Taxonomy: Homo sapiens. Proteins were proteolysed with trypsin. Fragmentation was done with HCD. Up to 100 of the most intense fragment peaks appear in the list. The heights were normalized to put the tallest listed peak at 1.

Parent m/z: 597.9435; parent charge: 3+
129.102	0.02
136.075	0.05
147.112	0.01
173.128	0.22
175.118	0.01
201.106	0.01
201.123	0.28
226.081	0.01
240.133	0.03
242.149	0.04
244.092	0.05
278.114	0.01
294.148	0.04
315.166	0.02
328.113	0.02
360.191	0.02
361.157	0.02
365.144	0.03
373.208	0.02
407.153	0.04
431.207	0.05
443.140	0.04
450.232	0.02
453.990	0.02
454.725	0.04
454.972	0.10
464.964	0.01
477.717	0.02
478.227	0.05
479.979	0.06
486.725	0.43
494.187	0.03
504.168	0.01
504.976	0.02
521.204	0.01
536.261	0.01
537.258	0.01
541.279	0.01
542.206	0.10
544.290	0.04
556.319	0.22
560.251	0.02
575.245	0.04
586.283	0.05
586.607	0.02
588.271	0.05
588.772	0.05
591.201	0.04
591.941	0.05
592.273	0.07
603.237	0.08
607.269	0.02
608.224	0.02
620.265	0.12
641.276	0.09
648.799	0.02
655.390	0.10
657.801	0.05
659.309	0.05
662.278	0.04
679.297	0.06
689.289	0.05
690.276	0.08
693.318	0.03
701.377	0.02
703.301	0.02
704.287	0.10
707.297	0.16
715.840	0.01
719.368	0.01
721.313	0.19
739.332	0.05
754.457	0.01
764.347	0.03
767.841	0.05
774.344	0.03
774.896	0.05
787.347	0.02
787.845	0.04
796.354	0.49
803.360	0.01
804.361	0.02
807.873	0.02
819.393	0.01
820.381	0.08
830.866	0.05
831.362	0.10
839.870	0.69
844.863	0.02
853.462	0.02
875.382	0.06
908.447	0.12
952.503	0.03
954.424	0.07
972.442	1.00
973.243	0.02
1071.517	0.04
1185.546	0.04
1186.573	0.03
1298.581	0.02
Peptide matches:
  ISGGYENVPTDDIHM[+15.9949]K [99%]
Modified residues: oxidation on M15
Molecular formula: C76H118N20O28S
Calculated mass: 1790.8145 Da
Precursor error: -3.3 ppm
Bonds covered: 15 of 15
From protein: Procollagen-lysine,2-oxoglutarate 5-dioxygenase 2 (PLOD2, O00469)
Species: Homo sapiens
Precursor neutral mass: 1790.809 Da
Ion assignments: y8 972.442, y15++ 839.870, y14++ 796.354, y8++ 486.725, b2 201.123, a2 173.128, b7 721.313, y8-CH4SO 908.447, b7-NH3 704.287, y15-NH3++ 831.362, b8 820.381, prec-NH3+++ 592.273, y8-H2O 954.424, y7 875.382, prec-H2O+++ 591.941, y11++ 657.801, y5 659.309, y13++ 767.841, y15-H2O++ 830.866, imm Y 136.075, y12++ 739.332, int. EN 244.092, y3 431.207, b5 478.227, y2 294.148, y8-CH4SO++ 454.725, y14-NH3++ 787.845, int. YEN 407.153, y4 544.290, y9 1071.517, y10 1185.546, y6 774.344, int. SGGY 365.144, a7 693.318, b3-H2O 240.133, b6 607.269, b7-H2O 703.301, b4 315.166, y11-H2O++ 648.799, a5 450.232, y1-H2O 129.102, y15+++ 560.251, y8-H2O++ 477.717, y15-CH4SO++ 807.873, y14-H2O++ 787.347, y1 147.112, y9++ 536.261, int. EN-H2O 226.081, int. GGY 278.114, b8-NH3 803.360